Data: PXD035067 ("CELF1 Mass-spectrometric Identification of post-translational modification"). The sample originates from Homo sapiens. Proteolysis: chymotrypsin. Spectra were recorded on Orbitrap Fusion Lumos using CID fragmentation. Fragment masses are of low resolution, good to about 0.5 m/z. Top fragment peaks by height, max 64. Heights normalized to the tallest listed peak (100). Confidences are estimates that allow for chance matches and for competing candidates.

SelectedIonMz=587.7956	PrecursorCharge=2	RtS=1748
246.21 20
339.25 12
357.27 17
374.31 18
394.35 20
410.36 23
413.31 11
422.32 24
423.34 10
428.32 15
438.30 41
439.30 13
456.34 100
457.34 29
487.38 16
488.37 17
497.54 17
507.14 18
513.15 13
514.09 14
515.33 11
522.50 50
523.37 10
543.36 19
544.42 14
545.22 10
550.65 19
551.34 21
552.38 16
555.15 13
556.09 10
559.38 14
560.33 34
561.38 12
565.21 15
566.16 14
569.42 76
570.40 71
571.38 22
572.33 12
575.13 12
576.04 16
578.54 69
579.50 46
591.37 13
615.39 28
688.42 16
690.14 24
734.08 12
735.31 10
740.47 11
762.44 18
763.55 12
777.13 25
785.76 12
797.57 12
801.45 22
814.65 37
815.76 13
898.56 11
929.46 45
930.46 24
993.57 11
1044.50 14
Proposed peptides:
1. GGLNAM[Oxidation]QLQNL	99%
Mods: oxidation on M6
Elemental formula: C48H83N15O17S
Calculated mass: 1173.5812 Da
Matched intensity: 23%
Bonds covered: 5 of 10
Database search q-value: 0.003
Protein: CUGBP Elav-like family member 1 (CELF1, Q92879)
Position in protein: 254-264
Organism: Homo sapiens
Peak assignments:
* 246.21 = y2
* 357.27 = y3-NH3
* 374.31 = y3
* 413.31 = b5
* 487.38 = y4
* 560.33 = b6
* 561.38 = b6 iso1
* 578.54 = p-H2O++
* 615.39 = y5
* 688.42 = b7
* 762.44 = y6
* 801.45 = b8
* 929.46 = b9